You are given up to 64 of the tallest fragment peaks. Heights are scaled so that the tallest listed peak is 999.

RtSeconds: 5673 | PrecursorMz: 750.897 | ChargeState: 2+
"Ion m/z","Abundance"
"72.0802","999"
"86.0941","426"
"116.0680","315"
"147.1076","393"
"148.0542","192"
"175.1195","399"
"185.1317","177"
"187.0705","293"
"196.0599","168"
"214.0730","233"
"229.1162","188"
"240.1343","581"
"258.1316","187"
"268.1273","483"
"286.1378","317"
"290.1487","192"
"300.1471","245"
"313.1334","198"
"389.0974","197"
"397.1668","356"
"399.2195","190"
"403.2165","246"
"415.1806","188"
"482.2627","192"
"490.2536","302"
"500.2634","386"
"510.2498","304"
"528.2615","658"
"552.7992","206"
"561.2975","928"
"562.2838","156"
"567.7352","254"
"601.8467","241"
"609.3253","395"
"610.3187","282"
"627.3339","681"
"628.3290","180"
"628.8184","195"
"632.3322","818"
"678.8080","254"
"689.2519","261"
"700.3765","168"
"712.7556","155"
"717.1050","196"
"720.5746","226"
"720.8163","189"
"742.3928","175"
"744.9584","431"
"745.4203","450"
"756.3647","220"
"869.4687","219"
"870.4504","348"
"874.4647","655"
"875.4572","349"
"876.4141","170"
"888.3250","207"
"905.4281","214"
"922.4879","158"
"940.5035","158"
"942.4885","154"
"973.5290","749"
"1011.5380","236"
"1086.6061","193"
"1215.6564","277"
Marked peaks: y1 +R 175.1195, y2 +D 290.1487, y4 +SL 490.2536, y5 +A 561.2975, y6 +A 632.3322, y7 +L 745.4203, y8 +E 874.4647, y9 +V 973.5290, y10 +L 1086.6061, y11 +E 1215.6564, b2 +EG 187.0705, b3 +V 286.1378, b4 +E 415.1806, b5 +L 528.2615, b6 +V 627.3339, b7 +E 756.3647, b8 +L 869.4687, b9 +A 940.5035, b10 +A 1011.5380, b3-H2O 268.1273, b4-H2O 397.1668, b5-H2O 510.2498, b6-H2O 609.3253, b9-H2O 922.4879, prec-NH3(2+) 742.3928, internal-VE 229.1162, internal-GVEL 399.2195, immonium V 72.0802, immonium L/I 86.0941
Peptide call: EGVELVELAASLDR (confident, 99%)
PTMs: none
Chemical formula: C64H109N17O24
Calculated mass: 1499.7831 Da
Backbone bonds with an ion: 11 of 13
Protein match: Adhesin (znuA, I3R775)
Position in protein: 138-151

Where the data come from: Species sampled: Haloferax mediterranei ATCC 33500. The digesting enzyme was trypsin. Ions fragmented via CID.